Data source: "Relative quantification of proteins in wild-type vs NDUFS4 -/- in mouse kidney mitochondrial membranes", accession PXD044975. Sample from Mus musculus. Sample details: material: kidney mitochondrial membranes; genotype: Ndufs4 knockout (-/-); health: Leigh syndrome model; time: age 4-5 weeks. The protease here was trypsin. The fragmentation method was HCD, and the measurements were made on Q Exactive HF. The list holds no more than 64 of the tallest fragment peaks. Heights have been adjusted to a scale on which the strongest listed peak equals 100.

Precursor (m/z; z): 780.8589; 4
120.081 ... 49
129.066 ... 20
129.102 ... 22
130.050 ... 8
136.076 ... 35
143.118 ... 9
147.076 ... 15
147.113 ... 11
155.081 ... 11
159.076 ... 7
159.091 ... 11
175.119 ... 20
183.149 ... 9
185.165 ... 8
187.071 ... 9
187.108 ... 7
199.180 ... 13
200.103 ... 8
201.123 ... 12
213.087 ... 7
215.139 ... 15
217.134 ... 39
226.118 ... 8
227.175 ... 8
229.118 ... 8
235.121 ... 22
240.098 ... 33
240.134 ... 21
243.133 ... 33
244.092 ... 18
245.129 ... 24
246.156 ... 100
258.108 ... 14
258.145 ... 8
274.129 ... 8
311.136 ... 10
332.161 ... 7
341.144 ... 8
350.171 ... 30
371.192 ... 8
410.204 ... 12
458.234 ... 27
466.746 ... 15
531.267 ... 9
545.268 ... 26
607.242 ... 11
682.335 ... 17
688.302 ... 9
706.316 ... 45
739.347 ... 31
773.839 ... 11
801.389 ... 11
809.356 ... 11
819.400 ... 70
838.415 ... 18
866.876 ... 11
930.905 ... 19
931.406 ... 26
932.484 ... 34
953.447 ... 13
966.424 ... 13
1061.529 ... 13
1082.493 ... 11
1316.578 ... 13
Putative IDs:
#1 HPGGEEVLLEQAGADATESFEDVGHSPDAR [99%]
PTMs: none; Molecular formula: C131H198N38O51; Explained intensity: 76%; Bonds covered: 21 of 29; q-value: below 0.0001; Organism: Mus musculus; Measured neutral mass: 3119.406 Da; Peptide ends: one end was not made by the enzyme; Order not fixed by the main ion series: H1-P2, G3-E6, G13-A14, T17-E18, S19-F20, P27-D28
Peak annotations: 175.119 [y1 +R] | 246.156 [y2 +A] | 458.234 [y4 +PD] | 545.268 [y5 +S] | 682.335 [y6 +H] | 739.347 [y7 +G] | 838.415 [y8 +V] | 953.447 [y9 +D] | 1082.493 [y10 +E] | 1316.578 [y12 +SF] | 773.839 [y14^2 +TE] | 809.356 [y15^2 +A] | 866.876 [y16^2 +D] | 930.905 [y18^2 +GA] | 966.424 [y19^2 +A] | 235.121 [b2 +HP] | 607.242 [b6] | 706.316 [b7 +V] | 819.400 [b8 +L] | 410.204 [b8^2] | 932.484 [b9 +L] | 466.746 [b9^2] | 1061.529 [b10 +E] | 531.267 [b10^2] | 274.129 [b3-18] | 688.302 [b7-18] | 801.389 [b8-18] | 129.066 [int(AG)] | 155.081 [int(PG)] | 159.076 [int(GE-28)] | 187.071 [int(GE)] | 199.180 [int(LL-28)] | 200.103 [int(QA)] | 201.123 [int(EV-28)] | 213.087 [int(PD)] | 215.139 [int(LE-28)] | 227.175 [int(LL)] | 229.118 [int(EV)] | 240.098 [int(EQ-18)] | 243.133 [int(LE)] | 244.092 [int(GGE)] | 258.108 [int(EQ)] | 341.144 [int(PGGE)] | 371.192 [int(LEQ)] | 120.081 [immonium F] | 931.406 [y18^2 iso1]